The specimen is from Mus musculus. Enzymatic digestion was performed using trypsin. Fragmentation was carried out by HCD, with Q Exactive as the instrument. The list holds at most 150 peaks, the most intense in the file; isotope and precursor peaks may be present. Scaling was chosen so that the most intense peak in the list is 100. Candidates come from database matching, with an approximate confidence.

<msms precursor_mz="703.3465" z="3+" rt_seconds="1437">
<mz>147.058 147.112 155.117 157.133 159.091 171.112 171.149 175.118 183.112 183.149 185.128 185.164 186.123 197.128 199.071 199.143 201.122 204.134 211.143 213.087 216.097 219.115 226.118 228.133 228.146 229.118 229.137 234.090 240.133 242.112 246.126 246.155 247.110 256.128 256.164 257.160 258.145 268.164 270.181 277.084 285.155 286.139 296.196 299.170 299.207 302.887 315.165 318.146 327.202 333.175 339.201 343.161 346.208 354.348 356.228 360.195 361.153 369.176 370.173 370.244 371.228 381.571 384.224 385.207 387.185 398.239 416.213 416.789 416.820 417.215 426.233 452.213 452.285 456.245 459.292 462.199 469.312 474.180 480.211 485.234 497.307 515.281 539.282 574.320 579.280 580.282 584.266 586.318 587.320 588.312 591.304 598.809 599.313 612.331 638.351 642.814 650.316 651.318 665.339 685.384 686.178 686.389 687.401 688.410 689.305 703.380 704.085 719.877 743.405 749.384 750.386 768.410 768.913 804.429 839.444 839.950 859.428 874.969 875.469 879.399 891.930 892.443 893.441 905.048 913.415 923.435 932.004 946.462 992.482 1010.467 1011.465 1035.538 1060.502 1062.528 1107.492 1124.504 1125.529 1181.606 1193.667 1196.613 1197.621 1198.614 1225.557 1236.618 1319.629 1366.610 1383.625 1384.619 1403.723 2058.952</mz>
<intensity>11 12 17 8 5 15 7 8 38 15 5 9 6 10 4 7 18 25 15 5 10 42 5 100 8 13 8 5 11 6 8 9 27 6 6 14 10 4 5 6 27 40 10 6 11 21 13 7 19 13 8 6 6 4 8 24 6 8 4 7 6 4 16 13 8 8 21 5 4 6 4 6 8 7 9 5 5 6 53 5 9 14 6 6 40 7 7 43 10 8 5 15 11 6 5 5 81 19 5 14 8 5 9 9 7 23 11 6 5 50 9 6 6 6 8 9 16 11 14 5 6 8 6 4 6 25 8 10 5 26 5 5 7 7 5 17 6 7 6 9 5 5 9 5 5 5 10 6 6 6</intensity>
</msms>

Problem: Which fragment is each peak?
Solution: y1 at 147.112, y2-18 at 186.123, y2 at 204.134, b3 at 228.133, b3 iso1 at 229.137, internal VVG at 256.164, internal AVV at 270.181, internal GID at 286.139, a4 at 299.207, y3-18 at 315.165, internal AVM(ox) at 318.146, b4 at 327.202, y3 at 333.175, a5 at 356.228, internal SC(pam)V at 361.153, b5 at 384.224, internal VGID at 385.207, internal DLGT at 387.185, y4-64 at 416.213, internal VAVM(ox) at 417.215, y4-18 at 462.199, a6 at 469.312, y4 at 480.211, b6 at 497.307, y5-64 at 515.281, y5 at 579.280, y5 iso1 at 580.282, y6-64 at 586.318, y6-64 iso1 at 587.320, b7 at 612.331, y6 at 650.316, y6 iso1 at 651.318, y7-64 at 685.384, y7-64 iso1 at 686.389, y7 at 749.384, y7 iso1 at 750.386, y8-64 at 859.428, y8 at 923.435, y9-64 at 946.462, y9 at 1010.467, y9 iso1 at 1011.465, y10-64 at 1060.502, y10 at 1124.504, y11 at 1225.557, y13-64 at 1319.629, y13 at 1383.625, y13 iso1 at 1384.619

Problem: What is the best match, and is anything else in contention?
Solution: GAVVGIDLGTTNSC(pam)VAVM(ox)EGK (high)

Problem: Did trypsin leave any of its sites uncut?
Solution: None were missed.